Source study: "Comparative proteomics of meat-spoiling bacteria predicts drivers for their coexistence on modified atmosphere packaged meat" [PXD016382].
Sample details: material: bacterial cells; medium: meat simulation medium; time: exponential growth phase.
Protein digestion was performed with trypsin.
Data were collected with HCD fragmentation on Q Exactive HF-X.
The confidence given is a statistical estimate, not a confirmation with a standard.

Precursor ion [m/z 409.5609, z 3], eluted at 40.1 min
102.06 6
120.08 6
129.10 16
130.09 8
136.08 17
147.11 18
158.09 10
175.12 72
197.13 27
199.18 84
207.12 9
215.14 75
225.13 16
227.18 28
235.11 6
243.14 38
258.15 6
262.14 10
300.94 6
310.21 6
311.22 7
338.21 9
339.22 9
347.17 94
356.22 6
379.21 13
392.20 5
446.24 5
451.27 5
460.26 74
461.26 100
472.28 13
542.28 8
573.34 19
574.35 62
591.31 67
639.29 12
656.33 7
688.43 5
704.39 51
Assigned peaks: y1 175.12, immonium Y 136.08, y3 379.21, b4 472.28, y5-17 639.29, y1-17 158.09, y4 542.28, y5 656.33, immonium F 120.08, immonium E 102.06, b2 258.15
Likeliest peptide: KETLVNYGFR [firm, 99%]
Calculated monoisotopic mass: 1225.6455 Da; Error: +12.5 ppm; Explained intensity: 17%; Backbone bonds with an ion: 6 of 9; Observed mass: 1225.661 Da